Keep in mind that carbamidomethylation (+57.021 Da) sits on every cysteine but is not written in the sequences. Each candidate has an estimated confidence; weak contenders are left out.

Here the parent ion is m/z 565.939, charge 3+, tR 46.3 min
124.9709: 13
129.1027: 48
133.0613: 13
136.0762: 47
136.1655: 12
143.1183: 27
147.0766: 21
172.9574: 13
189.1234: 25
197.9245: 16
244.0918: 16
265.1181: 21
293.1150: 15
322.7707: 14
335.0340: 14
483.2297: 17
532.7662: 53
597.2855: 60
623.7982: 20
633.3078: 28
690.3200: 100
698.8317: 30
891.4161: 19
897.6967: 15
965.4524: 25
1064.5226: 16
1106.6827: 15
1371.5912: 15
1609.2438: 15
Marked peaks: Y immonium = 136.08, y2 = 189.12, int(DQ) = 244.09, a2 = 265.12, b2 = 293.12, b8++ = 483.23, b9++ = 532.77, b10++ = 597.29, b11-H2O++ = 623.80, b12++ = 690.32, b8 = 965.45, b9 = 1064.52
Peptide: YEKRMGAEVEADQLG
Estimated confidence: 0.90
Mods: none
Elemental formula: C71H114N20O26S
Backbone bonds with an ion: 6 of 14
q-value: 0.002

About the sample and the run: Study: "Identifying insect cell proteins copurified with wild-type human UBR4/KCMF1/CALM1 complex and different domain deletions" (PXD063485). The sample under study is from Trichoplusia ni. Sample details: strain: High Five cells; material: purified recombinant human UBR4/KCMF1/CALM1 complex with copurified insect proteins; extract: HisTrap affinity and size-exclusion purification. Protease for the digest: Asp-N. MS2 spectra: HCD, acquired on Orbitrap Exploris 480.